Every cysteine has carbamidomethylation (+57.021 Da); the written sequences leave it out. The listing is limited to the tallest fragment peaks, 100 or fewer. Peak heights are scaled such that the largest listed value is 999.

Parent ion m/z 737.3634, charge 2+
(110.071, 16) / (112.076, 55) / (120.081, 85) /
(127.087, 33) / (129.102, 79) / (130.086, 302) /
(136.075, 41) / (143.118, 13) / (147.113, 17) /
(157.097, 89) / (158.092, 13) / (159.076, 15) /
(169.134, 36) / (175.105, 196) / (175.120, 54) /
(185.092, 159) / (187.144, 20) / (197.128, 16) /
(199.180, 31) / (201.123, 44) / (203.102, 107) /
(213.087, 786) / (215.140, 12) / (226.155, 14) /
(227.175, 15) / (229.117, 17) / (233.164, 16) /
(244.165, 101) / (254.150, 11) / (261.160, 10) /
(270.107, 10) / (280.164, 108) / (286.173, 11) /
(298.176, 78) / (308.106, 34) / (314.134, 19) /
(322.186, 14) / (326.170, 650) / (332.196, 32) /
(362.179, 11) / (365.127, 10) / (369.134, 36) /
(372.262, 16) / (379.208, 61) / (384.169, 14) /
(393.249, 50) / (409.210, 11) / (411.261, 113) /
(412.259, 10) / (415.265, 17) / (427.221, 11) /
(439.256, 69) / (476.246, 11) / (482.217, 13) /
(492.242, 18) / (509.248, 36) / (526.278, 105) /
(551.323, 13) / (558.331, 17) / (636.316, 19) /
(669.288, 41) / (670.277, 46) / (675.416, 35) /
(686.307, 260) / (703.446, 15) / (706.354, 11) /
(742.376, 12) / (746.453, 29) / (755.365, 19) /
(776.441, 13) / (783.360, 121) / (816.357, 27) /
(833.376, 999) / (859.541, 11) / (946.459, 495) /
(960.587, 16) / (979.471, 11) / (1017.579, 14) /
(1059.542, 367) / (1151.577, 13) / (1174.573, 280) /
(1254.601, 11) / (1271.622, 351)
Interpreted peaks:
833.376	y6
213.087	int. PD
326.170	int. PDL
946.459	y7
1059.542	y8
1271.622	y10
1174.573	y9
686.307	y5
175.105	a2
185.092	b2-H2O
203.102	b2
526.278	y4
120.081	F immonium
439.256	int. PDLI
379.208	y3
175.120	y1
201.123	int. DL-CO
509.248	y4-NH3
308.106	int. FC
199.180	int. LI-CO
636.316	y10²⁺
314.134	int. TPD
229.117	int. DL
233.164	int. IF-CO
227.175	int. LI
322.186	y2
158.092	y1-NH3
1254.601	y10-NH3
362.179	y3-NH3
427.221	int. TPDL
261.160	int. IF
365.127	int. CFG
Interpretation: TTPDLIFCFGFR
Certainty: confident
Lower-ranked matches: none close
PTMs: only the fixed ones; Error: +0.0 ppm; Explained intensity: 74%; Bond coverage: 10 of 11; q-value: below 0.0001; Protein: 40S ribosomal protein S24 (DPMN_024520, A0A9D4RCD6); Location: 51-62; Species: Dreissena polymorpha; Precursor neutral mass: 1472.712 Da; Residues whose order the peaks leave open: none

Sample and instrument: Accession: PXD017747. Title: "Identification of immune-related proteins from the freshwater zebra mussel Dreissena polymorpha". Organism: Dreissena polymorpha. The digest was prepared with trypsin. The mass spectrometer used for acquisition was Q Exactive HF.